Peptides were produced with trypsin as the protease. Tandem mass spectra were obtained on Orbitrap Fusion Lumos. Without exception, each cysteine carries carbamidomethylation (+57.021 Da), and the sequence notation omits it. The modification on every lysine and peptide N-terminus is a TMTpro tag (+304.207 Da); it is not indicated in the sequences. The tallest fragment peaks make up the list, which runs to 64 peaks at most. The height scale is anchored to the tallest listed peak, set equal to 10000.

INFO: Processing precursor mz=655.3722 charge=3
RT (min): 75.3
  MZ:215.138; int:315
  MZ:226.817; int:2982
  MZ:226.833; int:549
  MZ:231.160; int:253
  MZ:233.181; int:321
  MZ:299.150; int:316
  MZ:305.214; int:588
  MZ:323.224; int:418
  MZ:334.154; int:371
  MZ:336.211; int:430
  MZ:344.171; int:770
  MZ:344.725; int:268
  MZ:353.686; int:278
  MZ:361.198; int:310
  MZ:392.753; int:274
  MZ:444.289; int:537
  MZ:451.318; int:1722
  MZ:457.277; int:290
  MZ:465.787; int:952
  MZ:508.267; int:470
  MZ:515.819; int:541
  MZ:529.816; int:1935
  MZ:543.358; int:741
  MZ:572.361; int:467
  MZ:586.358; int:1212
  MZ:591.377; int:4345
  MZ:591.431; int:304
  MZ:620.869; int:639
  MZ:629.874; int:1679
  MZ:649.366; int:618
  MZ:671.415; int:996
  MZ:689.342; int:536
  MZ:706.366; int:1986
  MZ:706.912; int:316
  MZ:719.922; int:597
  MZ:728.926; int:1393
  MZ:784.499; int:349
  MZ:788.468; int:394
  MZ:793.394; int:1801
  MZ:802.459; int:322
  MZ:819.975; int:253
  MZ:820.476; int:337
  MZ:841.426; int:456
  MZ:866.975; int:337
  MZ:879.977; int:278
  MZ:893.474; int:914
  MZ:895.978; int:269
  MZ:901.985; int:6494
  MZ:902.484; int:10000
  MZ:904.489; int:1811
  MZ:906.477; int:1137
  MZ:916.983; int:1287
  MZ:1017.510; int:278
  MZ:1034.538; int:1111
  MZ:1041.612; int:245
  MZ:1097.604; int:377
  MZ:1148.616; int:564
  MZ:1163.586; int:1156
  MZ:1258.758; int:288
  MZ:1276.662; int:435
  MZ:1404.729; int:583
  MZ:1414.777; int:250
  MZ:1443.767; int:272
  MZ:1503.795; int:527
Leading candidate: RVQIEQLSPTFWR (prob. 0.99)
Precursor mass error: -0.8 ppm; Backbone bonds with an ion: 10 of 12; Order taken from the database: P9-T10, W12-R13
Annotation:
  MZ:215.138; int:315; ann:n/a
  MZ:226.817; int:2982; ann:n/a
  MZ:226.833; int:549; ann:n/a
  MZ:231.160; int:253; ann:b1++
  MZ:233.181; int:321; ann:n/a
  MZ:299.150; int:316; ann:n/a
  MZ:305.214; int:588; ann:tag ion
  MZ:323.224; int:418; ann:n/a
  MZ:334.154; int:371; ann:n/a
  MZ:336.211; int:430; ann:b3-NH3++
  MZ:344.171; int:770; ann:y2-NH3
  MZ:344.725; int:268; ann:b3++
  MZ:353.686; int:278; ann:y5++
  MZ:361.198; int:310; ann:y2
  MZ:392.753; int:274; ann:b4-NH3++
  MZ:444.289; int:537; ann:n/a
  MZ:451.318; int:1722; ann:n/a
  MZ:457.277; int:290; ann:b5-NH3++
  MZ:465.787; int:952; ann:b5++
  MZ:508.267; int:470; ann:y3
  MZ:515.819; int:541; ann:n/a
  MZ:529.816; int:1935; ann:b6++
  MZ:543.358; int:741; ann:b2-NH3
  MZ:572.361; int:467; ann:n/a
  MZ:586.358; int:1212; ann:b7++
  MZ:591.377; int:4345; ann:n/a
  MZ:591.431; int:304; ann:n/a
  MZ:620.869; int:639; ann:b8-H2O++
  MZ:629.874; int:1679; ann:b8++
  MZ:649.366; int:618; ann:parent-H2O+++
  MZ:671.415; int:996; ann:b3-NH3
  MZ:689.342; int:536; ann:y5-NH3
  MZ:706.366; int:1986; ann:y5
  MZ:706.912; int:316; ann:n/a
  MZ:719.922; int:597; ann:b10-H2O++
  MZ:728.926; int:1393; ann:b10++
  MZ:784.499; int:349; ann:b4-NH3
  MZ:788.468; int:394; ann:n/a
  MZ:793.394; int:1801; ann:y6
  MZ:802.459; int:322; ann:b11++
  MZ:819.975; int:253; ann:n/a
  MZ:820.476; int:337; ann:n/a
  MZ:841.426; int:456; ann:n/a
  MZ:866.975; int:337; ann:n/a
  MZ:879.977; int:278; ann:n/a
  MZ:893.474; int:914; ann:n/a
  MZ:895.978; int:269; ann:n/a
  MZ:901.985; int:6494; ann:n/a
  MZ:902.484; int:10000; ann:n/a
  MZ:904.489; int:1811; ann:n/a
  MZ:906.477; int:1137; ann:y7
  MZ:916.983; int:1287; ann:n/a
  MZ:1017.510; int:278; ann:y8-NH3
  MZ:1034.538; int:1111; ann:y8
  MZ:1041.612; int:245; ann:n/a
  MZ:1097.604; int:377; ann:n/a
  MZ:1148.616; int:564; ann:n/a
  MZ:1163.586; int:1156; ann:y9
  MZ:1258.758; int:288; ann:n/a
  MZ:1276.662; int:435; ann:y10
  MZ:1404.729; int:583; ann:y11
  MZ:1414.777; int:250; ann:n/a
  MZ:1443.767; int:272; ann:n/a
  MZ:1503.795; int:527; ann:y12